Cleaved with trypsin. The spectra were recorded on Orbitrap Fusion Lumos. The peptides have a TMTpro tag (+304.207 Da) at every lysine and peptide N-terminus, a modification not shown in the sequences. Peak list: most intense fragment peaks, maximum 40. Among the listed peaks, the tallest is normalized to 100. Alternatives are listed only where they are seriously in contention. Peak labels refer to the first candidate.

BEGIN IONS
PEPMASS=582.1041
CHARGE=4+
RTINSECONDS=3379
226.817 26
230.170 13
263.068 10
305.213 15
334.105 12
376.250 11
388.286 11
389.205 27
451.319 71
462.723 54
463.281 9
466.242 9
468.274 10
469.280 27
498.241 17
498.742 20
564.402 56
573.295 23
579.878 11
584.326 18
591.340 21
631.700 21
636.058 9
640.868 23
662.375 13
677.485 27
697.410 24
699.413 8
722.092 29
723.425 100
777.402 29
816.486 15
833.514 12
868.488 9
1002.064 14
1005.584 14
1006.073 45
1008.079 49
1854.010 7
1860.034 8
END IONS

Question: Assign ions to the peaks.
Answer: {"y1 +K": 451.319, "y4 +PER": 833.514, "y7++ +LLV": 579.878, "y11+++": 636.058, "b5++": 584.326, "b6++ +L": 640.868, "b7++ +L": 697.410, "y4-NH3": 816.486, "cleaved tag": 305.213}

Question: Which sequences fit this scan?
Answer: DEKGELLVPERK
How sure: almost certain, 99%
Further peaks fit a co-eluting peptide: ASQADM(ox)AALIK (3+, m/z 581.67): b2 463.281, y2 564.402, b3 591.340, b4 662.375, y3 677.485, b5 777.402